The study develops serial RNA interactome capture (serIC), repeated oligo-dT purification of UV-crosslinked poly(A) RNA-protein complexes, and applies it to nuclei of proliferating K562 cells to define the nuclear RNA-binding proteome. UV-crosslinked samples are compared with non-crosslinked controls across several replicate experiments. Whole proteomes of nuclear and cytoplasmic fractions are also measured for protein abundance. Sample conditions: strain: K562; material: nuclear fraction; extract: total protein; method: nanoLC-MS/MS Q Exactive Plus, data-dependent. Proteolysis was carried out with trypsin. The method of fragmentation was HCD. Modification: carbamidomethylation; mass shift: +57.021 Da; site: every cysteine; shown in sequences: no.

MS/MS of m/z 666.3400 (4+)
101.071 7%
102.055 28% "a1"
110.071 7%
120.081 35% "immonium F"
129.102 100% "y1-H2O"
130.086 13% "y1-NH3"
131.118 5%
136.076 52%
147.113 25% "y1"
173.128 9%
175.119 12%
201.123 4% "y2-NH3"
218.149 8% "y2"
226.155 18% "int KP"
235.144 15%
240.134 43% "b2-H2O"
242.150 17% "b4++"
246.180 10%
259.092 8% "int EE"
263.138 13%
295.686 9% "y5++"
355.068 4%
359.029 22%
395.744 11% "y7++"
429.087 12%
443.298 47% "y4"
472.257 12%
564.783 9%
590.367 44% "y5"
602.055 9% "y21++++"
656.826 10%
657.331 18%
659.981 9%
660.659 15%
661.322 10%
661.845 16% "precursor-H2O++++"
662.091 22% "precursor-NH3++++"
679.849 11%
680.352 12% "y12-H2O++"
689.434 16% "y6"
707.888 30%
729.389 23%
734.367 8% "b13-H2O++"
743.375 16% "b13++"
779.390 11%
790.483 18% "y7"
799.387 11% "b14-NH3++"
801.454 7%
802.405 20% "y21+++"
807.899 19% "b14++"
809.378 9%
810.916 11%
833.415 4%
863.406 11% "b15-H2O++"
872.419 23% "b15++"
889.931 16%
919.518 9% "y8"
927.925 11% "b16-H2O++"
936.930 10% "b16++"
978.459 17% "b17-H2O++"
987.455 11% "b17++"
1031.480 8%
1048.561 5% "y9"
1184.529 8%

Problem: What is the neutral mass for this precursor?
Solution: Computed: 2661.331 Da. Method: (m/z − 1.00728) × 4.

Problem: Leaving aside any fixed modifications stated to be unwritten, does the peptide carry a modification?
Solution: No, none to report.

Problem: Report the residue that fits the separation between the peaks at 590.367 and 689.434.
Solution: Measured gap 99.067 versus residue mass 99.068: a match to valine (V).

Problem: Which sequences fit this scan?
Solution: EKPKSDKTEEIAEEEETVFPKAK
P(correct): 99%